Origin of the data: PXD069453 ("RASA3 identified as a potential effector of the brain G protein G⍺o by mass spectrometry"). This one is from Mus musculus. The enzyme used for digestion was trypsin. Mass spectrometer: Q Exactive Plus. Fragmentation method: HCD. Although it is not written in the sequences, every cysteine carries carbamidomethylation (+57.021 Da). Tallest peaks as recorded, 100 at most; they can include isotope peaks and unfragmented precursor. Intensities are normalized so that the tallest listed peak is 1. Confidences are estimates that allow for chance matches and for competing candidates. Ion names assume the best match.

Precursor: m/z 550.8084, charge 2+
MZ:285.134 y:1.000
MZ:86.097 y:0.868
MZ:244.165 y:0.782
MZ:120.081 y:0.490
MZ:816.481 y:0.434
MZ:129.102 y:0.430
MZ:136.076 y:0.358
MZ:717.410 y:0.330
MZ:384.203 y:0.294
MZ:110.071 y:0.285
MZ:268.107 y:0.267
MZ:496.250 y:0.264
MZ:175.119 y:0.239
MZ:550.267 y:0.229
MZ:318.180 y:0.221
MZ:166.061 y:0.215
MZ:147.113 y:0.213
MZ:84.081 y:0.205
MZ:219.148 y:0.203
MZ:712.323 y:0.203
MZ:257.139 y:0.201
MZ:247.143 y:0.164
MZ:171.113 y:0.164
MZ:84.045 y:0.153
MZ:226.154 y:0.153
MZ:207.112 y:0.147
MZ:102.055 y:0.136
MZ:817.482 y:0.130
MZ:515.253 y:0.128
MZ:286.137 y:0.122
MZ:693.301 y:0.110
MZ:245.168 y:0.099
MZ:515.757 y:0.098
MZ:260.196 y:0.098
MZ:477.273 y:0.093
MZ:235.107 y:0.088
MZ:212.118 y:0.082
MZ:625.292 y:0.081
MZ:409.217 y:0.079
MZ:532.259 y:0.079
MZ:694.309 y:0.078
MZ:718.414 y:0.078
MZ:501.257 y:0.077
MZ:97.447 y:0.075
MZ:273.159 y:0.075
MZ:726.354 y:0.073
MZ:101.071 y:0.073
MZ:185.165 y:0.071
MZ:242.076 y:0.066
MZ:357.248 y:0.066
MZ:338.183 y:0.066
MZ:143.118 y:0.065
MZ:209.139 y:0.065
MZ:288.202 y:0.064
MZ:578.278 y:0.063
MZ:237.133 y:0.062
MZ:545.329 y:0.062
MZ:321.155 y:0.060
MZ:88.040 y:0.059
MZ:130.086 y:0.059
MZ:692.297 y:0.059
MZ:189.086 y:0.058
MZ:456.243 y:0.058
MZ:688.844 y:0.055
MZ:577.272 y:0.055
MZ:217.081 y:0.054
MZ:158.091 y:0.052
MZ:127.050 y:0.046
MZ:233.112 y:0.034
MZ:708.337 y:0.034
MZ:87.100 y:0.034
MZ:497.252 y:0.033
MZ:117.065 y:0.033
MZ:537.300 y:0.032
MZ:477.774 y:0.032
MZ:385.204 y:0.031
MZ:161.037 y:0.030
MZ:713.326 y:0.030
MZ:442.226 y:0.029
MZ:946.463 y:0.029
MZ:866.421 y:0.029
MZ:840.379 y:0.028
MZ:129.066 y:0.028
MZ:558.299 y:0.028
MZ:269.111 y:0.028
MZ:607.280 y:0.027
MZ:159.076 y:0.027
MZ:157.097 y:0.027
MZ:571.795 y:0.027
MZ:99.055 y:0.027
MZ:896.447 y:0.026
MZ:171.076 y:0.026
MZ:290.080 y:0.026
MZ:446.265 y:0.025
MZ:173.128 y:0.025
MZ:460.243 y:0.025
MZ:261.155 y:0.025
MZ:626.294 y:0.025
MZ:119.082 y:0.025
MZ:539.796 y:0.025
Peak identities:
ion	m/z
K-NH3 immonium	84.081
L/I immonium	86.097
L/I immonium isotope	87.100
H immonium	110.071
F immonium	120.081
y1-H2O	129.102
y1-NH3	130.086
VA-CO internal	143.118
y1	147.113
TS-H2O internal	171.076
VA internal	171.113
TS internal	189.086
HV-CO internal	209.139
y2-H2O	226.154
HV internal	237.133
y2	244.165
y2 isotope	245.168
a2	257.139
b2	285.134
b2 isotope	286.137
y3	357.248
b3	384.203
b3 isotope	385.204
y9++	477.273
y9++ isotope	477.774
y5	545.329
y7	717.410
y7 isotope	718.414
b7-H2O	726.354
y8	816.481
y8 isotope	817.482
Sequence: FHVATSTLPK
Reliability: secure, 99%
Competing matches: n/a
Bond coverage: 7 of 9
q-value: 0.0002
Likely interfering peptide: KRHEM[+15.9949]PPHIYAISESAYR [z=4] - y1 175.119, y2 338.183, y3 409.217, y4 496.250, y5 625.292, y6 712.323, y8 896.447